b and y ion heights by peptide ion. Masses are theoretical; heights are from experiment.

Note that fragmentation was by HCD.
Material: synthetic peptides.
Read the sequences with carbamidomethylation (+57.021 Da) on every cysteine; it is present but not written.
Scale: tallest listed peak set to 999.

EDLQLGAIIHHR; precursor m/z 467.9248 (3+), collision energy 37
moz=175.119; rel=609; ion=y1+
moz=225.122; rel=509; ion=y3++
moz=245.077; rel=330; ion=b2+
moz=281.664; rel=260; ion=y4++
moz=312.178; rel=589; ion=y2+
moz=338.206; rel=240; ion=y5++
moz=358.161; rel=30; ion=b3+
moz=373.725; rel=130; ion=y6++
moz=402.235; rel=460; ion=y7++
moz=449.237; rel=999; ion=y3+
moz=458.777; rel=160; ion=y8++
moz=562.321; rel=739; ion=y4+
moz=579.349; rel=10; ion=y10++
moz=675.405; rel=220; ion=y5+
moz=746.442; rel=80; ion=y6+
moz=803.464; rel=390; ion=y7+
moz=916.548; rel=100; ion=y8+

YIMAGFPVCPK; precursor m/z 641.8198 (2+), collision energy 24
moz=147.113; rel=20; ion=y1+
moz=244.166; rel=70; ion=y2+
moz=277.155; rel=639; ion=b2+
moz=404.196; rel=60; ion=y3+
moz=408.195; rel=200; ion=b3+
moz=479.232; rel=80; ion=b4+
moz=503.746; rel=160; ion=y9++
moz=536.254; rel=30; ion=b5+
moz=560.288; rel=20; ion=y10++
moz=600.317; rel=529; ion=y5+
moz=683.322; rel=60; ion=b6+
moz=747.386; rel=140; ion=y6+
moz=804.407; rel=589; ion=y7+
moz=875.444; rel=490; ion=y8+
moz=1006.485; rel=999; ion=y9+
moz=1039.474; rel=20; ion=b9+
moz=1119.569; rel=20; ion=y10+

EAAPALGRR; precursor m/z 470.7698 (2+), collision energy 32
moz=175.119; rel=619; ion=y1+
moz=201.087; rel=340; ion=b2+
moz=251.166; rel=30; ion=y4++
moz=272.124; rel=50; ion=b3+
moz=286.685; rel=40; ion=y5++
moz=335.211; rel=999; ion=y6++
moz=370.730; rel=360; ion=y7++
moz=388.242; rel=90; ion=y3+
moz=406.248; rel=410; ion=y8++
moz=501.326; rel=70; ion=y4+
moz=572.363; rel=180; ion=y5+
moz=669.415; rel=390; ion=y6+
moz=740.453; rel=40; ion=y7+
moz=766.421; rel=120; ion=b8+

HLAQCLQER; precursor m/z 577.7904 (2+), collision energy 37
moz=175.119; rel=180; ion=y1+
moz=251.150; rel=539; ion=b2+
moz=322.187; rel=30; ion=b3+
moz=432.220; rel=40; ion=y3+
moz=450.246; rel=20; ion=b4+
moz=545.304; rel=50; ion=y4+
moz=610.277; rel=20; ion=b5+
moz=705.335; rel=110; ion=y5+
moz=833.393; rel=170; ion=y6+
moz=904.431; rel=999; ion=y7+
moz=1017.515; rel=410; ion=y8+

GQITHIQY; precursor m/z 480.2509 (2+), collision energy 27
moz=182.081; rel=519; ion=y1+
moz=186.087; rel=999; ion=b2+
moz=299.171; rel=70; ion=b3+
moz=310.140; rel=60; ion=y2+
moz=325.685; rel=70; ion=b6++
moz=387.711; rel=10; ion=y6++
moz=389.714; rel=30; ion=b7++
moz=400.219; rel=20; ion=b4+
moz=423.224; rel=50; ion=y3+
moz=537.278; rel=70; ion=b5+
moz=560.283; rel=100; ion=y4+
moz=650.362; rel=120; ion=b6+
moz=661.330; rel=240; ion=y5+
moz=774.414; rel=400; ion=y6+
moz=778.421; rel=170; ion=b7+

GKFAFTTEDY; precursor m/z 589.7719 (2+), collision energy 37
moz=182.081; rel=999; ion=y1+
moz=186.124; rel=260; ion=b2+
moz=297.108; rel=450; ion=y2+
moz=333.192; rel=150; ion=b3+
moz=404.229; rel=280; ion=b4+
moz=426.151; rel=20; ion=y3+
moz=527.198; rel=10; ion=y4+
moz=551.298; rel=140; ion=b5+
moz=652.345; rel=60; ion=b6+
moz=753.393; rel=30; ion=b7+
moz=882.436; rel=20; ion=b8+
moz=997.463; rel=30; ion=b9+

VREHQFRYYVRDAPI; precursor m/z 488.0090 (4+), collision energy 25
moz=229.155; rel=48; ion=y2+
moz=261.643; rel=24; ion=b4++
moz=325.672; rel=12; ion=b5++
moz=477.257; rel=12; ion=b7++
moz=522.278; rel=24; ion=b4+
moz=550.615; rel=156; ion=b12+++
moz=565.286; rel=36; ion=y13+++
moz=574.294; rel=999; ion=b13+++
moz=606.645; rel=48; ion=b14+++
moz=650.337; rel=24; ion=b5+
moz=714.375; rel=36; ion=y11++

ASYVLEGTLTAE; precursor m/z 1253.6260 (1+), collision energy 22
moz=421.208; rel=88; ion=b4+
moz=534.292; rel=193; ion=b5+
moz=591.298; rel=210; ion=y6+
moz=663.335; rel=350; ion=b6+
moz=720.356; rel=473; ion=b7+
moz=821.404; rel=683; ion=b8+
moz=833.425; rel=315; ion=y8+
moz=932.494; rel=70; ion=y9+
moz=934.488; rel=789; ion=b9+
moz=1035.536; rel=999; ion=b10+
moz=1106.573; rel=386; ion=b11+

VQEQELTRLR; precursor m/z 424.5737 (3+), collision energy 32
moz=175.119; rel=290; ion=y1+
moz=228.134; rel=70; ion=b2+
moz=273.180; rel=20; ion=y4++
moz=288.203; rel=60; ion=y2+
moz=329.722; rel=100; ion=y5++
moz=394.243; rel=80; ion=y6++
moz=458.272; rel=250; ion=y7++
moz=522.793; rel=999; ion=y8++
moz=545.352; rel=20; ion=y4+
moz=586.823; rel=829; ion=y9++
moz=658.436; rel=30; ion=y5+
moz=787.478; rel=20; ion=y6+

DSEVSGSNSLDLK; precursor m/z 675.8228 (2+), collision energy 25
moz=147.113; rel=80; ion=y1+
moz=203.066; rel=90; ion=b2+
moz=260.197; rel=50; ion=y2+
moz=332.109; rel=440; ion=b3+
moz=375.224; rel=50; ion=y3+
moz=431.177; rel=150; ion=b4+
moz=460.738; rel=30; ion=y9++
moz=488.308; rel=20; ion=y4+
moz=510.272; rel=50; ion=y10++
moz=518.209; rel=80; ion=b5+
moz=574.793; rel=20; ion=y11++
moz=575.340; rel=40; ion=y5+
moz=689.383; rel=30; ion=y6+
moz=776.415; rel=100; ion=y7+
moz=833.436; rel=410; ion=y8+
moz=920.468; rel=999; ion=y9+
moz=1019.537; rel=280; ion=y10+
moz=1148.579; rel=40; ion=y11+

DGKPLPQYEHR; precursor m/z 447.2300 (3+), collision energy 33
moz=175.119; rel=340; ion=y1+
moz=301.151; rel=110; ion=b3+
moz=302.646; rel=60; ion=y4++
moz=312.178; rel=729; ion=y2+
moz=415.201; rel=779; ion=y6++
moz=441.220; rel=430; ion=y3+
moz=511.287; rel=939; ion=b5+
moz=520.270; rel=80; ion=y8++
moz=604.284; rel=999; ion=y4+
moz=612.828; rel=160; ion=y10++
moz=732.342; rel=400; ion=y5+
moz=736.399; rel=140; ion=b7+
moz=829.395; rel=689; ion=y6+